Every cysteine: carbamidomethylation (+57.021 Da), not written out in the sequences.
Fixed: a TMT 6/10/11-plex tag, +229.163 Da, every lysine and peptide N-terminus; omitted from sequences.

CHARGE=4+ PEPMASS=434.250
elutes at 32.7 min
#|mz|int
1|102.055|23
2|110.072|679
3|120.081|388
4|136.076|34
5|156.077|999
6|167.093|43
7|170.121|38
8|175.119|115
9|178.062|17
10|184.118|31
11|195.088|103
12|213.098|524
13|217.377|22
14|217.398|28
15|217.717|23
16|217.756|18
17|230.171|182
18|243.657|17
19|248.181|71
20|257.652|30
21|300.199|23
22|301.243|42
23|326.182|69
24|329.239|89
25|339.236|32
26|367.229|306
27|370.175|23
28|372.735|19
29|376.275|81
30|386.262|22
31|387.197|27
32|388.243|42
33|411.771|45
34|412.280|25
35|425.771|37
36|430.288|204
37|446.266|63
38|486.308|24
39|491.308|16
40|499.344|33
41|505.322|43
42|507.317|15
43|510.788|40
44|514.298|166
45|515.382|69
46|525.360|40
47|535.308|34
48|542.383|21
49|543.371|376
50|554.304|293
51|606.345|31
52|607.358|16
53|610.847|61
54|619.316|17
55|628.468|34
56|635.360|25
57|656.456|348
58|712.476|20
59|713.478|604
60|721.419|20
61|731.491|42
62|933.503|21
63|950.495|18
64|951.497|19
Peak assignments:
ion	m/z
y1	175.119
y3	387.197
y4 2+	372.735
y5 2+	446.266
y6 2+	510.788
y7 2+	554.304
y8 2+	610.847
b1	367.229
b1 2+	184.118
b2	514.298
b2 2+	257.652
y3-NH3	370.175
a1	339.236
a2	486.308
imm E	102.055
imm H	110.072
imm F	120.081
whole tag	230.171
ID: HFLSEFKPDR
P(correct): 0.99
PTMs: only the fixed ones | Calculated mass: 1732.9666 Da | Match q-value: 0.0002 | Residues whose order the peaks leave open: P8-D9

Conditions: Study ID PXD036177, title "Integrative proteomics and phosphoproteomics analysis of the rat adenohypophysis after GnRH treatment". Sample origin: Rattus norvegicus. Experimental condition: material: adenohypophysis; multiplexed conditions: negative control and GnRH (gonadorelin) treated. Digestion was done with trypsin. Fragmentation: HCD; instrument: Q Exactive HF.